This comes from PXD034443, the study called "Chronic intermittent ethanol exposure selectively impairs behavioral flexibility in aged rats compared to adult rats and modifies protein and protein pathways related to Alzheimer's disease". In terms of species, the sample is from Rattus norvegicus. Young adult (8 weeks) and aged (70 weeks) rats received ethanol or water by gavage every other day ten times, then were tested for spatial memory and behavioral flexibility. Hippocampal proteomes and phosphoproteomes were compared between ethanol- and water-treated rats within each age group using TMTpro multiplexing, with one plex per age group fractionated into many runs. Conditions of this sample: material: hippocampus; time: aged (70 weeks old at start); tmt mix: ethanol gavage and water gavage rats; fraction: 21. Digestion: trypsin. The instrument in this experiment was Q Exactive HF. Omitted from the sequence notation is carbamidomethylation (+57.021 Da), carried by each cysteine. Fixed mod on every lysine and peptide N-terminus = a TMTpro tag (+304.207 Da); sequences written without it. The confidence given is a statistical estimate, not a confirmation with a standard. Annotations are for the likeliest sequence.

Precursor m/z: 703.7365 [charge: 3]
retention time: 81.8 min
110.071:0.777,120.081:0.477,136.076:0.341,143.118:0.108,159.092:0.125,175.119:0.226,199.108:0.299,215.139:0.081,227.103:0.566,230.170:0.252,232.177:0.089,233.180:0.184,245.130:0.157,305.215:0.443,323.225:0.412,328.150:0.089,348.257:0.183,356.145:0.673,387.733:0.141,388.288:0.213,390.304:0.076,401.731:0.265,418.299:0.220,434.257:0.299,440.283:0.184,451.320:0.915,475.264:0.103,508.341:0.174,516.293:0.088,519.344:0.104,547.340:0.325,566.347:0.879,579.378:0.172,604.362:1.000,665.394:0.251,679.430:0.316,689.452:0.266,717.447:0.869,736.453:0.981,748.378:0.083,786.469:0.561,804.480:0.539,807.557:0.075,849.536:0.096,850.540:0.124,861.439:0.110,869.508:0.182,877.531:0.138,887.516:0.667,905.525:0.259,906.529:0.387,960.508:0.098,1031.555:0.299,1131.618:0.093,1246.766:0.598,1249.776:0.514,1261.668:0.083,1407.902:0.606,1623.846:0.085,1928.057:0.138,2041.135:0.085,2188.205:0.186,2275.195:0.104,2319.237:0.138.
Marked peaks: 451.320 (y1 +K) | 566.347 (y2 +D) | 679.430 (y3 +L) | 736.453 (y4 +G) | 849.536 (y5 +L) | 434.257 (b1 +E) | 547.340 (b2 +L) | 604.362 (b3 +G) | 717.447 (b4 +I) | 804.480 (b5 +S) | 905.525 (b6 +T) | 1131.618 (b8 +PE) | 786.469 (b5-H2O) | 887.516 (b6-H2O) | 519.344 (a2) | 689.452 (a4) | 877.531 (a6) | 199.108 (internal TP) | 227.103 (internal PE) | 328.150 (internal TPE) | 356.145 (internal PEE) | 305.215 (intact tag)
Peptide: ELGISTPEELGLDK, probability 99%
Formula: C81[13C]14H159N17[15N]4O31
Calculated monoisotopic mass: 2108.1862 Da
Precursor error: +0.7 ppm
Matched intensity: 53%
Cleavages seen: 12 of 13
Termini: one end was not made by the enzyme
Order not fixed by the main ion series: P7-E8